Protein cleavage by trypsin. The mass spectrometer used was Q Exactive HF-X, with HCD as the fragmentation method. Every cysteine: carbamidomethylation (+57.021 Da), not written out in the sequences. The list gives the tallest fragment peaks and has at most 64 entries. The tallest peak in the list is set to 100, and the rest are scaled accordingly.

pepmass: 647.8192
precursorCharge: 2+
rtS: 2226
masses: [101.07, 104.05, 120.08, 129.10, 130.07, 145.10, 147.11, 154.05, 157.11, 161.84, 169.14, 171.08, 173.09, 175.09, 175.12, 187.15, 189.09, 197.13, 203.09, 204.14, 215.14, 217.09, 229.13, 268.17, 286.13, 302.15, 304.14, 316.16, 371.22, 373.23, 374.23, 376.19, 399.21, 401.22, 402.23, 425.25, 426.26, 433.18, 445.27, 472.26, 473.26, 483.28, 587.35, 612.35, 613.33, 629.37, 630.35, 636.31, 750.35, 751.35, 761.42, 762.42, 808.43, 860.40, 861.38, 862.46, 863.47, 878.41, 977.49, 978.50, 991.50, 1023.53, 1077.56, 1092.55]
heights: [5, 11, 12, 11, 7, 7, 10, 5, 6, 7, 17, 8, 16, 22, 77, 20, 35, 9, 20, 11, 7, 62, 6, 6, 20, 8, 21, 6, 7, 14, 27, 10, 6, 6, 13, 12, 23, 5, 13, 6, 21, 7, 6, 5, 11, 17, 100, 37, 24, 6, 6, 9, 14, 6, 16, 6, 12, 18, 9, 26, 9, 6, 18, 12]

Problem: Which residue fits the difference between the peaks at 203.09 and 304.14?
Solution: The difference is 101.05, which corresponds to threonine (T), residue mass 101.05.

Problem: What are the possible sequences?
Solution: MATIQNPYGDGK
Est. probability: 99%

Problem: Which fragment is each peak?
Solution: 147.11 -> y(1), 204.14 -> y(2), 376.19 -> y(4), 636.31 -> y(6), 750.35 -> y(7), 878.41 -> y(8), 991.50 -> y(9), 1092.55 -> y(10), 203.09 -> b(2), 304.14 -> b(3), 129.10 -> y(1)-18, 860.40 -> y(8)-18, 861.38 -> y(8)-17, 286.13 -> b(3)-18, 399.21 -> b(4)-18, 175.09 -> a(2), 101.07 -> imm. Q, 104.05 -> imm. M

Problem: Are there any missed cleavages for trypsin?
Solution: No.

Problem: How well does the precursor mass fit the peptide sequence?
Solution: Theoretical m/z 647.8084; mass error +16.6 ppm.